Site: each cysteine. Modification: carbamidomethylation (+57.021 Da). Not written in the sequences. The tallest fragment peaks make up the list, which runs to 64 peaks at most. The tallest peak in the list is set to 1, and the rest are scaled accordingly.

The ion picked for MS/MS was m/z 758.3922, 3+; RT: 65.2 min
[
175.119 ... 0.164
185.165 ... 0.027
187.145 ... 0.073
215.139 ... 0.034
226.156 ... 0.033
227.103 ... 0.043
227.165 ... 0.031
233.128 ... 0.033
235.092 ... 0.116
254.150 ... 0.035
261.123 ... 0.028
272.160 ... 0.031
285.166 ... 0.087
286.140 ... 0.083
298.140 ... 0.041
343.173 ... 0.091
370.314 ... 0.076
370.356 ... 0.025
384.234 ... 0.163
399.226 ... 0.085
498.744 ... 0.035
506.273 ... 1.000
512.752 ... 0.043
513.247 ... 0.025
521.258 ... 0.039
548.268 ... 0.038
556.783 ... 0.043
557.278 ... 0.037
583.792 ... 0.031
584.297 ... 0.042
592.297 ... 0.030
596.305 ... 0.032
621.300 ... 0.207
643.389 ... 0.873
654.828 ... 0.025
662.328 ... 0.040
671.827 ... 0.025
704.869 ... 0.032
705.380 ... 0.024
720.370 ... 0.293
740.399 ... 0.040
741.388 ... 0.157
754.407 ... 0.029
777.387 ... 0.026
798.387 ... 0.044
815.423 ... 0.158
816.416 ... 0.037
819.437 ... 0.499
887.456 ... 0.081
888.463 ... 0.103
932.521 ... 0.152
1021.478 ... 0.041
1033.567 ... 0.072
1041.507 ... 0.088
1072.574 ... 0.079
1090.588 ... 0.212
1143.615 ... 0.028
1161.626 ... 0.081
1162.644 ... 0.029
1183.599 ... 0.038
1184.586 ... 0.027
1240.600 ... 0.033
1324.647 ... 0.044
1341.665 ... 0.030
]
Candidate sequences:
* QRVPYNGPEAAGTIVVDPYAR, 0.99
PTMs: none
Calculated mass: 2272.1600 Da
Share of listed intensity explained: 65%
Bond coverage: 13 of 20
From protein: ErfK/YbiS/YcfS/YnhG family protein (Pden_0807, A1B075)
Residues: 64-84
Taxon: Paracoccus denitrificans
Neutral mass: 2272.155 Da
What each peak is: 175.119 is y1; 187.145 is int TI-CO; 215.139 is int TI; 227.103 is int PE; 233.128 is int PY-CO; 254.150 is int GTI-H2O; 261.123 is int PY; 272.160 is int GTI; 285.166 is b2; 298.140 is int PEA; 384.234 is b3; 506.273 is y4; 512.752 is b9-NH3++; 521.258 is b9++; 548.268 is b10-NH3++; 556.783 is b10++; 583.792 is b11-NH3++; 584.297 is b11-NH3++ isotope; 592.297 is b11++; 621.300 is y5; 662.328 is b13-H2O++; 720.370 is y6; 798.387 is b7-NH3; 815.423 is b7; 819.437 is y7; 932.521 is y8; 1033.567 is y9; 1041.507 is b9; 1072.574 is y10-H2O; 1090.588 is y10; 1143.615 is y11-H2O; 1161.626 is y11; 1183.599 is b11; 1240.600 is b12; 1324.647 is b13-NH3; 1341.665 is b13

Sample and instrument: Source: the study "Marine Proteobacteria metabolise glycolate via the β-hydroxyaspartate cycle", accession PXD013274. Source organism: Paracoccus denitrificans PD1222. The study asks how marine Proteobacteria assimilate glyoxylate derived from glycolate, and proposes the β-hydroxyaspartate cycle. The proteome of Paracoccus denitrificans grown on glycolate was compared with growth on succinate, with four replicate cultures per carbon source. Experimental condition: strain: PD1222; material: cells; time: mid-exponential phase; extract: SDS lysate, tryptic peptides (SP3). Proteins were digested with trypsin. Instrument = Q Exactive.